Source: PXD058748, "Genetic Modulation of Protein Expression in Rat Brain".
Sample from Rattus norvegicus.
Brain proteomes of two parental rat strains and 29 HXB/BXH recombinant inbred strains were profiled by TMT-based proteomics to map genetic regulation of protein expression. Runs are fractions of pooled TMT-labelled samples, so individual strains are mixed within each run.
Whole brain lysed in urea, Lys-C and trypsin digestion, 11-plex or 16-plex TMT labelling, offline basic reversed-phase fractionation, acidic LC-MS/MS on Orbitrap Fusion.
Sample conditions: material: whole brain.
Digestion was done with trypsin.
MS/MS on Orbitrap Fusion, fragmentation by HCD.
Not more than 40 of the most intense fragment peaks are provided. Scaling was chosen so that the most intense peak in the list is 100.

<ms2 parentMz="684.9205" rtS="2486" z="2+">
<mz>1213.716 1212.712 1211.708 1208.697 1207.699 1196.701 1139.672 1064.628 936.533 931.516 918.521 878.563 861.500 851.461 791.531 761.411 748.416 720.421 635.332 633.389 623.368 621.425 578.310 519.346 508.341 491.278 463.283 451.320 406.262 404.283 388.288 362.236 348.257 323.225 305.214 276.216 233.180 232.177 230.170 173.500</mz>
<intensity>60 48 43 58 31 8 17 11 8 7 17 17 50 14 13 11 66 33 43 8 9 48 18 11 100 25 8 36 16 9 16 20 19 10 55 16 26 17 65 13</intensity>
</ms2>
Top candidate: (tmtpro)-GESGILGK(tmtpro) [near certain]
Mods: a TMTpro tag on the N-terminus and a TMTpro tag on K8; Precursor error: -0.4 ppm; Matched intensity: 50%; Bonds covered: 7 of 7; Observed mass: 1367.826 Da; Order not shown by the fragments: none
Ion assignments:
y1+	451.320
y2+	508.341
y3+	621.425
y5+	791.531
y6+	878.563
b1+	362.236
b2+	491.278
b3+	578.310
b4+	635.332
b5+	748.416
b6+	861.500
b7+	918.521
a2+	463.283
a5+	720.421
whole tag	305.214